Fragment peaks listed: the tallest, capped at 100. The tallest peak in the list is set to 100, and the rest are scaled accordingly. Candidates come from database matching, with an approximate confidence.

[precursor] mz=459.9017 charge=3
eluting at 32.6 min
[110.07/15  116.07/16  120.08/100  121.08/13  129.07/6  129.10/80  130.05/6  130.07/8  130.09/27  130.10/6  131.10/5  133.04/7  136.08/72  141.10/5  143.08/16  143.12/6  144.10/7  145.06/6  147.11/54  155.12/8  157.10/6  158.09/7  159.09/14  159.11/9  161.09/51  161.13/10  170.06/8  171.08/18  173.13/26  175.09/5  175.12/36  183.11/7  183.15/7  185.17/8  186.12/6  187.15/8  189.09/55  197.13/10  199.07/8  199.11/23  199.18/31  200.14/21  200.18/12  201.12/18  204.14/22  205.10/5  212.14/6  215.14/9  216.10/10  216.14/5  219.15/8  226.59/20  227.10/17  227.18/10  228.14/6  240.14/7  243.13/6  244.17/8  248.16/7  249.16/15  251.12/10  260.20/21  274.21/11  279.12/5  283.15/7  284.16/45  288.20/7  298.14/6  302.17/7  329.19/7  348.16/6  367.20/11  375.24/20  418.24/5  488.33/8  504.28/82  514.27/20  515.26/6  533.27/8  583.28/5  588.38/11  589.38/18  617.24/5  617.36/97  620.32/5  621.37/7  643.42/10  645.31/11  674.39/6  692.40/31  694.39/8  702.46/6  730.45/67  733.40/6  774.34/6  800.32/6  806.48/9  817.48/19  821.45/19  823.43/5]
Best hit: AKYEQLMFYGK - almost certain, 99%
Chemical formula: C65H96N14O17S
Precursor error: +2.5 ppm
Matched intensity: 26%
Bond coverage: 7 of 10
Fragment annotation: {"120.08": "imm F", "129.10": "y1-H2O", "130.09": "y1-NH3", "136.08": "imm Y", "147.11": "y1", "183.11": "b2-NH3", "186.12": "y2-H2O", "200.14": "b2", "204.14": "y2", "367.20": "y3", "514.27": "y4", "620.32": "b5", "645.31": "y5", "733.40": "b6"}

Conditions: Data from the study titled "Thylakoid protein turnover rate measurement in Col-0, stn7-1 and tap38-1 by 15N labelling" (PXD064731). Sampled organism(s): Arabidopsis thaliana. Protein cleavage by trypsin. Spectra from Orbitrap Exploris 240, fragmentation method HCD.